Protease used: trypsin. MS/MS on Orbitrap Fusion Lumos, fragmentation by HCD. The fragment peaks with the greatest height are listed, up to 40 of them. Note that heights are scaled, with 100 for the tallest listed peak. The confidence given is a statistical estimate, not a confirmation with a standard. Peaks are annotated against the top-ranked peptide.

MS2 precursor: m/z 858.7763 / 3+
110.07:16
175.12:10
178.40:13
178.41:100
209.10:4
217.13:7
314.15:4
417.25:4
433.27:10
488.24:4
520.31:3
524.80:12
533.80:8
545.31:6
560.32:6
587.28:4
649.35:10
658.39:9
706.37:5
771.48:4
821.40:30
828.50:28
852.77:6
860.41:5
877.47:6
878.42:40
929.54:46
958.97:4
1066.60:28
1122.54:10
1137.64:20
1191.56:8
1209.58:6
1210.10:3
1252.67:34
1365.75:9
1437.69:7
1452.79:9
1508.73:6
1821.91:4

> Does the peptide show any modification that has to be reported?
Yes (a TMTpro tag on the N-terminus).

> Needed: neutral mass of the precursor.
From (m/z − 1.00728) × 3 we get 2573.307 Da.

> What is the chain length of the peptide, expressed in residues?
The peptide is 21 residues long.

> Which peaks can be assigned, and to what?
- 175.12: y1
- 417.25: y3
- 545.31: y4
- 658.39: y5
- 771.48: y6
- 828.50: y7
- 929.54: y8
- 1066.60: y9
- 533.80: y9(2+)
- 1137.64: y10
- 1252.67: y11
- 1365.75: y12
- 1452.79: y13
- 877.47: y16(2+)
- 433.27: b1
- 520.31: b2
- 649.35: b3
- 706.37: b4
- 821.40: b5
- 878.42: b6
- 1122.54: b8
- 1209.58: b9
- 1437.69: b11
- 1508.73: b12
- 958.97: b16(2+)
- 524.80: y9-H2O(2+)
- 560.32: y10-H2O(2+)
- 860.41: b6-H2O
- 1191.56: b9-H2O
- 852.77: parent-H2O(3+)
- 209.10: internal AH
- 110.07: imm(H)

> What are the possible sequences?
- [+304.2071]-QSEGDGPFSIDAHTGLLQLER [99%]

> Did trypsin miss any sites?
No missed sites.

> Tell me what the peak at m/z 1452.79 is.
m/z 1452.79 is y13: the last 13 residues (SIDAHTGLLQLER), charge 1+.

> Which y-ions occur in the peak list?
y1, y3, y4, y5, y6, y7, y8, y9, y10, y11, y12, y13 and y16.

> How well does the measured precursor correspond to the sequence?
The calculated m/z equals 858.7755; accordingly, the error equals +0.9 ppm.